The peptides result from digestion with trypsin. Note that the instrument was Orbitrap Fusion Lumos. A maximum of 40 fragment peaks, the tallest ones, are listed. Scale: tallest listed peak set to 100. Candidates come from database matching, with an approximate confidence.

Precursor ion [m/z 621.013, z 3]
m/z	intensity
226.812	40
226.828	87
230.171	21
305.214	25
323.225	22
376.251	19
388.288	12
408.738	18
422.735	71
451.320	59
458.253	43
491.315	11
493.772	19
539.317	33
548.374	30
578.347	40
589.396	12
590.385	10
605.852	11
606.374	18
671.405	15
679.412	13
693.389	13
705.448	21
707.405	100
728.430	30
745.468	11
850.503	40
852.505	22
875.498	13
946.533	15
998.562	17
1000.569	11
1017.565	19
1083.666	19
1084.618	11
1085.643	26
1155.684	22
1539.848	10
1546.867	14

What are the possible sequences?
[TMTpro]-AYPAHAAFGGYK[TMTpro]
Posterior probability: 0.99
Not ruled out: nothing close

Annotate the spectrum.
451.320 (y1), 671.405 (y3), 728.430 (y4), 875.498 (y5), 946.533 (y6), 1017.565 (y7), 376.251 (b1), 539.317 (b2), 707.405 (b4), 422.735 (b5++), 458.253 (b6++), 493.772 (b7++), 679.412 (a4), 305.214 (tag ion)

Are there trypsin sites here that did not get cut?
None were missed.

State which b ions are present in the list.
b1, b2, b4, b5, b6 and b7.

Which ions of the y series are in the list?
y1, y3, y4, y5, y6 and y7.